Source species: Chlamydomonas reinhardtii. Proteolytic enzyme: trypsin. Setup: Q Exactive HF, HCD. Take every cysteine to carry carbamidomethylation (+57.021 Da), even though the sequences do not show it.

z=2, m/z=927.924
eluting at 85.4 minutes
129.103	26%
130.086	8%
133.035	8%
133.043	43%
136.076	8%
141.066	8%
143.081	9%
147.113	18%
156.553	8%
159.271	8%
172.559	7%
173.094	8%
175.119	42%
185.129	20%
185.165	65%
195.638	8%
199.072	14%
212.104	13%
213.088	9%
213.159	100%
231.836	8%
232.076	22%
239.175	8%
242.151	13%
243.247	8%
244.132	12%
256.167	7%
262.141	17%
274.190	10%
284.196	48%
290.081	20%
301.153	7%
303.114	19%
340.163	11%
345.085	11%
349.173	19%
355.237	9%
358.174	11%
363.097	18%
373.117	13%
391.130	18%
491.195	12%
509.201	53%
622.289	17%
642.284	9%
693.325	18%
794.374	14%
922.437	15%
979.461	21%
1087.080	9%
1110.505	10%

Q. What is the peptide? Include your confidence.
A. VLAACETMGGATAICSDK - 0.99

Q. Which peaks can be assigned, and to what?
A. 147.113: y_1 +K, 262.141: y_2 +D, 349.173: y_3 +S, 509.201: y_4 +C, 622.289: y_5 +I, 693.325: y_6 +A, 794.374: y_7 +T, 922.437: y_9 +GA, 979.461: y_10 +G, 1110.505: y_11 +M, 213.159: b_2 +VL, 284.196: b_3 +A, 355.237: b_4 +A, 129.103: y_1-H2O, 130.086: y_1-NH3, 244.132: y_2-H2O, 491.195: y_4-H2O, 185.165: a_2, 143.081: AA internal, 173.094: AT internal, 185.129: LA internal, 232.076: AC internal, 256.167: LAA internal, 290.081: CE internal, 301.153: GATA internal, 303.114: AAC internal, 345.085: CSD-H2O internal, 363.097: CSD internal, 373.117: CET-H2O internal, 391.130: CET internal, 133.043: immonium C(cam)